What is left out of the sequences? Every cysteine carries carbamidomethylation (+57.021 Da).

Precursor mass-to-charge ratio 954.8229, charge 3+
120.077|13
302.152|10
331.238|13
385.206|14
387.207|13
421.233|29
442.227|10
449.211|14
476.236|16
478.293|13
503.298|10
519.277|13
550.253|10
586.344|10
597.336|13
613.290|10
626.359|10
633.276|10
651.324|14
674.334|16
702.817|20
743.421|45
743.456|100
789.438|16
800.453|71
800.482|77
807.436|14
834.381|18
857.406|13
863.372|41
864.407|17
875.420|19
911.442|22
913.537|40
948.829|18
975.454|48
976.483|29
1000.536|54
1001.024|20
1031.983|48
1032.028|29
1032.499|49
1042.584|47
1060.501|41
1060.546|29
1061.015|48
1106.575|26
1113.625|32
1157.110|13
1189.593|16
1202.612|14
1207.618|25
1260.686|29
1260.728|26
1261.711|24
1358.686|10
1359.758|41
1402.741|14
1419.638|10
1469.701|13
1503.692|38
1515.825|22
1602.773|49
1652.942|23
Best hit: FPGFTTPDPSYHGVVFAELGPPAFALK 0.98
Mods: none | Chemical formula: C139H196N30O36 | Theoretical neutral mass: 2861.4429 Da | Mass error: +1.4 ppm | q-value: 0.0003 | Order taken from the database: F1-G3, P7-D8, P9-Y11, P21-A23, A25-L26
Assigned peaks: 120.077 is a1; 302.152 is b3; 331.238 is y3; 387.207 is int PAFA; 449.211 is b4; 478.293 is y4; 550.253 is b5; 597.336 is int PPAFAL; 651.324 is b6; 702.817 is b13^2; 743.456 is y7; 800.453 is y8; 863.372 is b8; 875.420 is b16^2; 913.537 is y9; 948.829 is p-18^3; 975.454 is b18^2; 1000.536 is y19^2; 1001.024 is y19^2+i; 1031.983 is b19^2; 1032.499 is b19^2+i; 1042.584 is y10; 1060.501 is b20^2; 1061.015 is b20^2+i; 1106.575 is y21^2; 1113.625 is y11; 1157.110 is y22^2; 1207.618 is y23^2; 1260.686 is y12; 1358.686 is b26^2; 1359.758 is y13; 1503.692 is b14; 1515.825 is y15; 1602.773 is b15; 1652.942 is y16

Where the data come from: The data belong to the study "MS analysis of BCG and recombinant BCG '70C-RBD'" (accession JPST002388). Conditions of this sample: organism: Mycobacterium bovis BCG; medium: Sauton medium; extract: SDS-PAGE gel band, in-gel trypsin digest. Proteins were subjected to digestion with trypsin. MS instrument: TripleTOF 5600.